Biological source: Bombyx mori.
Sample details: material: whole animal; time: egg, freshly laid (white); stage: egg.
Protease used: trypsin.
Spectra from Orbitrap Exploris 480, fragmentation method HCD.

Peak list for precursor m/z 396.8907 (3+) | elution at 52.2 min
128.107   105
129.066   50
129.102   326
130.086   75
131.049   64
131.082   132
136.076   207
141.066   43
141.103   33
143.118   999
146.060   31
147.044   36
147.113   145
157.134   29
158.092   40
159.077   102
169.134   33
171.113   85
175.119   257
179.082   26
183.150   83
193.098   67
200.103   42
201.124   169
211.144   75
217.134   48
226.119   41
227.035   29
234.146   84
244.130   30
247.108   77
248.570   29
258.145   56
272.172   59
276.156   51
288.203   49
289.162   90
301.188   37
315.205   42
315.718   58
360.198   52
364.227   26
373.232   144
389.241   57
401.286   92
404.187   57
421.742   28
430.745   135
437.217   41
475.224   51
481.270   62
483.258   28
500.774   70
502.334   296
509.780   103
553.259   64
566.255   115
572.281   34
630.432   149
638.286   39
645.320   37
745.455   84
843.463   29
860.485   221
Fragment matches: 175.119 y1 +R, 288.203 y2 +I, 401.286 y3 +L, 502.334 y4 +T, 630.432 y5 +K, 315.718 y5^2, 745.455 y6 +D, 373.232 y6^2, 860.485 y7 +N(deam), 430.745 y7^2, 481.270 y8^2 +T, 509.780 y9^2 +G, 171.113 b2 +GI, 158.092 y1-NH3, 364.227 y6-H2O^2, 843.463 y7-NH3, 421.742 y7-H2O^2, 500.774 y9-H2O^2, 143.118 a2, 131.082 internal GT-CO, 141.066 internal GT-H2O, 159.077 internal GT, 244.130 internal DK
Matches:
1. GIGTN(deam)DKTLIR, 99%
Chemical formula: C50H89N15O18; Calculated mass: 1187.6510 Da; Mass error: -0.6 ppm; Residues whose order the peaks leave open: G1-I2